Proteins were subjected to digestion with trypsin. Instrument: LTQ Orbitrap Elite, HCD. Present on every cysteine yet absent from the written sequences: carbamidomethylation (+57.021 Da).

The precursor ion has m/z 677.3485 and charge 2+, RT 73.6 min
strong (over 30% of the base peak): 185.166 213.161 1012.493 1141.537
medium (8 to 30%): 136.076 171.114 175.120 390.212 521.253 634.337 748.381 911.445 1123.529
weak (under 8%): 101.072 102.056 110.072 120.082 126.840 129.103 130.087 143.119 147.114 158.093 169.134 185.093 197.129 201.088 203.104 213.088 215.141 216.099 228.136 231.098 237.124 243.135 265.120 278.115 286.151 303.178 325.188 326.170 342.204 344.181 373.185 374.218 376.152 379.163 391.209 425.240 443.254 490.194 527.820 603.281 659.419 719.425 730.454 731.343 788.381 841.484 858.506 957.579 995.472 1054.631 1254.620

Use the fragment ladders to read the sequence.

Precursor: m/z 677.3485; charge: 2+; neutral mass: 1352.682 Da.

y fragments, read from the C-terminus, starting with one water and one proton (19.018):
y1 175.120: +156.102 = R
y2 303.178: +128.058 = Q
y3 390.212: +87.034 = S
y4 521.253: +131.041 = M
y5 634.337: +113.084 = L/I
y6 748.381: +114.044 = N
y7 911.445: +163.064 = Y
y8 1012.493: +101.048 = T
y9 1141.537: +129.044 = E
y10 1254.620: +113.083 = L/I
Gap between the last y ion and the whole peptide (MH+): 99.07 = V

b series, N-terminal end first, starting from the mass of a proton (1.007):
b2 213.161: +212.154 = perhaps L/I + V (order unknown)
b3 342.204: +129.043 = E
b4 443.254: +101.050 = T

Sequence matched: VIETYNLMSQR (theoretical mass 1352.676 Da). The steps do not tell L from I, so the letters chosen there are not shown by the ladders.

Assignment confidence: 0.99
Identified fragments: {"101.072": "imm(Q)", "102.056": "imm(E)", "136.076": "imm(Y)", "158.093": "y1-NH3", "175.120": "y1", "185.166": "a2", "203.104": "internal ET-CO", "213.088": "internal ET-H2O", "213.161": "b2", "215.141": "internal IE-CO", "216.099": "internal SQ", "228.136": "internal NL", "231.098": "internal ET", "237.124": "internal TY-CO", "243.135": "internal IE", "265.120": "internal TY", "278.115": "internal YN", "286.151": "y2-NH3", "303.178": "y2", "342.204": "b3", "344.181": "internal IET", "373.185": "y3-NH3", "379.163": "internal TYN", "390.212": "y3", "425.240": "b4-H2O", "443.254": "b4", "521.253": "y4", "634.337": "y5", "748.381": "y6", "911.445": "y7", "995.472": "y8-NH3", "1012.493": "y8", "1123.529": "y9-H2O", "1141.537": "y9", "1254.620": "y10"}
Another precursor seems to contribute: VAEPVQATVQALK, 2+, precursor 677.39. Ions: y1 147.114, b2 171.114, y7 730.454, y8 858.506, y9 957.579, y10 1054.631